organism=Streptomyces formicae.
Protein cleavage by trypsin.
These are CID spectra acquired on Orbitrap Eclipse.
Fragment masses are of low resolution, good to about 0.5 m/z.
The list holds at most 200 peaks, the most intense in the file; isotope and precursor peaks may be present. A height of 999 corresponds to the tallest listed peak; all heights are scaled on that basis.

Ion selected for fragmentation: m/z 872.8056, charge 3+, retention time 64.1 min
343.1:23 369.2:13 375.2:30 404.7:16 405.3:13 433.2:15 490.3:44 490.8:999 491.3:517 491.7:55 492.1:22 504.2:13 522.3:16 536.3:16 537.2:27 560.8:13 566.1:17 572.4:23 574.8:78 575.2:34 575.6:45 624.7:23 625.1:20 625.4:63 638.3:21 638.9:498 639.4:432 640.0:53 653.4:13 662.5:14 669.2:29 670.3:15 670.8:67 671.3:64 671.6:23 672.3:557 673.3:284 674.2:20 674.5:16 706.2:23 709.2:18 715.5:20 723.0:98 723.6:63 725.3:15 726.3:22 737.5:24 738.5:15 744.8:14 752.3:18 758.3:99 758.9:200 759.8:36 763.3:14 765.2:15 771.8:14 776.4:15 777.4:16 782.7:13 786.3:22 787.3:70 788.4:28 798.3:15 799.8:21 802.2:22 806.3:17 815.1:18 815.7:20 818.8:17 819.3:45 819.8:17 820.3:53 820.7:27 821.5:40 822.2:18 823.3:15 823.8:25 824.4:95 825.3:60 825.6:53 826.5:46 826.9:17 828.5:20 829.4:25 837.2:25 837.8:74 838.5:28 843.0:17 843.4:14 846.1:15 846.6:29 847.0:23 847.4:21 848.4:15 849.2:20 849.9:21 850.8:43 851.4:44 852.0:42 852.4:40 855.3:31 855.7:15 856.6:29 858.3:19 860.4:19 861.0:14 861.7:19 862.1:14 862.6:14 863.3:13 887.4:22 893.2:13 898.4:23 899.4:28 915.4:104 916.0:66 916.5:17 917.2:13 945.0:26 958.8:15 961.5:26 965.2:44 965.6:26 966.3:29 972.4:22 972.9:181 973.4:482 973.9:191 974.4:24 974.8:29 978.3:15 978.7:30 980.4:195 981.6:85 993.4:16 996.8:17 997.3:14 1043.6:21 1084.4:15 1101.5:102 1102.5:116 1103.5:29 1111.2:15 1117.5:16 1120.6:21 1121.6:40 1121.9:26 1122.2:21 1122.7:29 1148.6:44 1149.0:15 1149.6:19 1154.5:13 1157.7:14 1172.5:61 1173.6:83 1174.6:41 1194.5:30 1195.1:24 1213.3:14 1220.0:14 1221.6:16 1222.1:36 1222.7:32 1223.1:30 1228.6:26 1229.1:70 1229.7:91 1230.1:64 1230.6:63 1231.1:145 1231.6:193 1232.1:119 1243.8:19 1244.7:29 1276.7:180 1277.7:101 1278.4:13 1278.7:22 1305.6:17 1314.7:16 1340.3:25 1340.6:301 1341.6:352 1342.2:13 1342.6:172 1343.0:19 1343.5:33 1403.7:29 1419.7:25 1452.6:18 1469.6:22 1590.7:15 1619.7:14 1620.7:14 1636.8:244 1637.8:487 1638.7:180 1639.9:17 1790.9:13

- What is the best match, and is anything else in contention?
  (+304.21)-K(+304.21)AGDPAQPAAWQDPAELSR
Conf.: 99%

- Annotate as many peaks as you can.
  y(3) 375.2
b(4)++ 490.8
y(5) 575.2
b(7)++ 638.9
y(12)++ 670.8
y(6) 672.3
y(6) M+1 673.3
b(9)++ 723.0
b(1) 737.5
b(10)++ 758.9
y(7) 787.3
y(7) M+1 788.4
b(11)++ 851.4
y(8)-NH3 898.4
y(8) 915.4
b(13)++ 973.4
b(4) 980.4
b(4) M+1 981.6
y(9) 1101.5
b(16)++ 1121.6
b(6) 1148.6
y(10) 1172.5
b(7) 1276.7
b(7) M+1 1277.7
y(12) 1340.6
y(15) 1636.8